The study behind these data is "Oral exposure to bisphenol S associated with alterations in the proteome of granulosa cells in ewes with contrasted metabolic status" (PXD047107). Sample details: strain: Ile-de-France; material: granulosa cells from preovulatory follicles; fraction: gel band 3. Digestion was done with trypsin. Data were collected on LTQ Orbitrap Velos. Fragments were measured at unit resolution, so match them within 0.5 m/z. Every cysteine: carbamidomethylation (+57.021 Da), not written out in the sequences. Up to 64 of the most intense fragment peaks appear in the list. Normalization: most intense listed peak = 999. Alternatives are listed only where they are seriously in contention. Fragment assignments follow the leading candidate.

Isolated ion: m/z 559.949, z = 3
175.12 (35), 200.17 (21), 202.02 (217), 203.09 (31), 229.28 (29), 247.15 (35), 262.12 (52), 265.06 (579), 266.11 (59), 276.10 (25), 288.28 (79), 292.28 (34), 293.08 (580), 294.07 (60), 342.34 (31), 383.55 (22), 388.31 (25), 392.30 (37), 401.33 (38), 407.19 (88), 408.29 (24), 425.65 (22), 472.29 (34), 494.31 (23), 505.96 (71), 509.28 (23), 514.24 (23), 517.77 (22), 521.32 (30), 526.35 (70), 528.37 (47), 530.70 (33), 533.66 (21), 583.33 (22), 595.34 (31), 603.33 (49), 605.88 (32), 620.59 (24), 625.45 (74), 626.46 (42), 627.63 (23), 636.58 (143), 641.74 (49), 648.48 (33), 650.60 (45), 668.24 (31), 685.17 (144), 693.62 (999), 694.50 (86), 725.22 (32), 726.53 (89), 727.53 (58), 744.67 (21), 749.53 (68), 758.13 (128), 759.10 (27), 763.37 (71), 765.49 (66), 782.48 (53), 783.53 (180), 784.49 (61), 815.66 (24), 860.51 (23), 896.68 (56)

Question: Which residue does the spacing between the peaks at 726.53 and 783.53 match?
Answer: Between the peaks lies a gap of 57.00, matching glycine (G), for which the residue mass is 57.02.

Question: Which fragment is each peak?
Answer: y1 = 175.12; y2 = 288.28; y3 = 401.33; y5 = 625.45; y6 = 726.53; y7 = 783.53; y8 = 896.68; y11²⁺ = 636.58; y12²⁺ = 693.62; y13²⁺ = 758.13; b2 = 293.08; b3 = 407.19; y12-NH3²⁺ = 685.17; a2 = 265.06; b3 isotope = 408.29; y7 isotope = 784.49

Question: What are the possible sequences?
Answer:
  YENFNNLGTSHLLR [0.99]

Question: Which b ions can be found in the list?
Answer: b2 and b3.

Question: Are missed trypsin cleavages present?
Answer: Count: 0.